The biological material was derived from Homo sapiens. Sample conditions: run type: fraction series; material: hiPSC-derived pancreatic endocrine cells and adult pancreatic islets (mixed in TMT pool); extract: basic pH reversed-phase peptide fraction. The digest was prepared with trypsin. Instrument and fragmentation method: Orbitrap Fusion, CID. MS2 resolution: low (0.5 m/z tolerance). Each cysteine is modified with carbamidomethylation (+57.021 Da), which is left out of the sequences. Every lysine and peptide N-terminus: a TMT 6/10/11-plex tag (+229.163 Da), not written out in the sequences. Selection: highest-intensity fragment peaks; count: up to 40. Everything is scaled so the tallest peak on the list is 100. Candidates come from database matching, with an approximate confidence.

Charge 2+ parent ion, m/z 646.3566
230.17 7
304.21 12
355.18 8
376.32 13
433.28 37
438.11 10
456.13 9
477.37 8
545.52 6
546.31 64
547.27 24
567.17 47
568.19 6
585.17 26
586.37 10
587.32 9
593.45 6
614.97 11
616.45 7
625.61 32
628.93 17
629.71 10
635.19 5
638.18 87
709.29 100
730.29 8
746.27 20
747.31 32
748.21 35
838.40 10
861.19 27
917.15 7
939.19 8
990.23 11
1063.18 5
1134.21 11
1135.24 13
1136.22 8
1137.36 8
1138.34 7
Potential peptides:
* NSDCPLK, probability 95%
Modified residues: only the fixed ones
Calculated monoisotopic mass: 1290.7008 Da
Precursor mass error: -1.6 ppm
Backbone bonds with an ion: 3 of 6
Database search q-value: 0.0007
Order not fixed by the main ion series: N1-S2, C4-L6
Assigned peaks:
230.17 7 n/a
304.21 12 n/a
355.18 8 n/a
376.32 13 y_1
433.28 37 n/a
438.11 10 n/a
456.13 9 n/a
477.37 8 n/a
545.52 6 n/a
546.31 64 b_3
547.27 24 b_3 13C
567.17 47 n/a
568.19 6 n/a
585.17 26 n/a
586.37 10 n/a
587.32 9 n/a
593.45 6 n/a
614.97 11 n/a
616.45 7 n/a
625.61 32 n/a
628.93 17 n/a
629.71 10 n/a
635.19 5 n/a
638.18 87 prec-NH3^2
709.29 100 n/a
730.29 8 n/a
746.27 20 y_4
747.31 32 n/a
748.21 35 n/a
838.40 10 n/a
861.19 27 y_5
917.15 7 n/a
939.19 8 n/a
990.23 11 n/a
1063.18 5 n/a
1134.21 11 n/a
1135.24 13 n/a
1136.22 8 n/a
1137.36 8 n/a
1138.34 7 n/a